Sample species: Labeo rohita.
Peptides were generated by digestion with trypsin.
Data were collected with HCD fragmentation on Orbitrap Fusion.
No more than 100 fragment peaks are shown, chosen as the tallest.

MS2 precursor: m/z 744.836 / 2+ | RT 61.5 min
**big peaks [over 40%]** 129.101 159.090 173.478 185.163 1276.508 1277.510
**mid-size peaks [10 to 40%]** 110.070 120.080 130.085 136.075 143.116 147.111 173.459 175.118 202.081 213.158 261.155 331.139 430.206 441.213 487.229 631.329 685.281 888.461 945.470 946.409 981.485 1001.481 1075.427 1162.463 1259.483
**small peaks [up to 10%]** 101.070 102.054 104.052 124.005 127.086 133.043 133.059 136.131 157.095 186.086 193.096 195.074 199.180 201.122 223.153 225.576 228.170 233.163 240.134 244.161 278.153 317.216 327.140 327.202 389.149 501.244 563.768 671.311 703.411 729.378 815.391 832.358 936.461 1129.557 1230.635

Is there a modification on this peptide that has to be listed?
No.

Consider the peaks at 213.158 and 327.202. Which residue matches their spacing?
The gap equals 114.044 and corresponds to asparagine (N), which has a residue mass of 114.043.

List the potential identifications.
{"LVNSENFDEYMK": "99%"}

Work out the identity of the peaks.
- immonium E, 102.05
- immonium M, 104.05
- immonium F, 120.08
- y1-18, 129.10
- y1-17, 130.09
- immonium Y, 136.08
- y1, 147.11
- a2, 185.16
- b2, 213.16
- y2, 278.15
- b3, 327.20
- y3, 441.21
- y5, 685.28
- y6, 832.36
- y8, 1075.43
- y9, 1162.46
- y10-17, 1259.48
- y10, 1276.51
- y10 iso1, 1277.51

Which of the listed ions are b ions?
b2 and b3.